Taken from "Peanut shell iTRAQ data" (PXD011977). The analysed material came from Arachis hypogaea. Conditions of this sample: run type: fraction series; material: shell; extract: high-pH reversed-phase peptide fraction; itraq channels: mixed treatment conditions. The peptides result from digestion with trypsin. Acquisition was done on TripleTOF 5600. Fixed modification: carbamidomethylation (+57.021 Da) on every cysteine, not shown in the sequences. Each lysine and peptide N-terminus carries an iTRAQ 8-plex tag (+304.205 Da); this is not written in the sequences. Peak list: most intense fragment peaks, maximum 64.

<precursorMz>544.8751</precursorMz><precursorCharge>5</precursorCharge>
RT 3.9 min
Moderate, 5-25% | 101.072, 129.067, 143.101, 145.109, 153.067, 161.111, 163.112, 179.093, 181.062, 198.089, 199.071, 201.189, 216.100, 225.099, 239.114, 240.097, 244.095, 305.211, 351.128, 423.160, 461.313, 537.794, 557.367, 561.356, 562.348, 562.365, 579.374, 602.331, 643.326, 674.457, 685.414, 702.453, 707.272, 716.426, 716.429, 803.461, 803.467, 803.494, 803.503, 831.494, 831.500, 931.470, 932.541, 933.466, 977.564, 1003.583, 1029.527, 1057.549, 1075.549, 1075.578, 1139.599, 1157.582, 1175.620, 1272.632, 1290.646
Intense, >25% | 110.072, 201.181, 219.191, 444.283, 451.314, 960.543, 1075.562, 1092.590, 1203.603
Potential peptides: {"RLQEEDQSQQQQDSHQK": "almost certain"}
PTMs: only the fixed ones
Molecular formula: C97[13C]14H182N36[15N]2O41
Precursor error: -12.6 ppm
Share of listed intensity explained: 52%
Order not shown by the fragments: L2-Q3, Q9-D13
Assigned peaks:
101.07 imm(Q)
110.07 imm(H)
225.10 internal SH
305.21 whole tag
451.31 y1
461.31 b1
557.37 b2-NH3
562.35 y2-NH3
579.37 y2
643.33 y8-NH3++
674.46 a3
702.45 b3
716.43 y3
803.47 y4
803.50 a4
831.50 b4
932.54 a5
960.54 b5
1029.53 y6-NH3
1057.55 b6-H2O
1075.56 b6
1157.58 y7-NH3
1175.62 a7
1203.60 b7
1272.63 b8-H2O
1290.65 b8